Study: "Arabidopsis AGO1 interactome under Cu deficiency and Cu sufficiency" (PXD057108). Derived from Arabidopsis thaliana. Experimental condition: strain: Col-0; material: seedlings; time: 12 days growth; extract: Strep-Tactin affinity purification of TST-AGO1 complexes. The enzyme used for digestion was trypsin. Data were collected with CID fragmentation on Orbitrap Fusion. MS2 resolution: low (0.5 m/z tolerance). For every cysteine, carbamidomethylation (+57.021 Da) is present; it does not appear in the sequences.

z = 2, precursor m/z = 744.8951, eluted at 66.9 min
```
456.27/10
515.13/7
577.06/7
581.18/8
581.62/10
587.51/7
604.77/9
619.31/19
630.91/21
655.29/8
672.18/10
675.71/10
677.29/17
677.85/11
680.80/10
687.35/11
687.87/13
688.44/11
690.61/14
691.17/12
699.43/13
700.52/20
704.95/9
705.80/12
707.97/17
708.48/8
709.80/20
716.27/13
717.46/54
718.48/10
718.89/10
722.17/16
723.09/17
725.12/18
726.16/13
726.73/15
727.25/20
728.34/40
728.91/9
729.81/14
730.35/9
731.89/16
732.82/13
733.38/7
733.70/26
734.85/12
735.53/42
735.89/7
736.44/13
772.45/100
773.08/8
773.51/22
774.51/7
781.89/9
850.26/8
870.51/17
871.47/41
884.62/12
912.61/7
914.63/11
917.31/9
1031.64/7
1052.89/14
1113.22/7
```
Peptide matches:
1. LSSSATAVPDELSLV, 0.60
Neutral mass: 1487.776 Da
Marked peaks:
m/z 699.43: b8-H2O
m/z 717.46: b8
m/z 718.48: b8 isotope
m/z 735.53: precursor-H2O 2+
m/z 772.45: y7
m/z 871.47: y8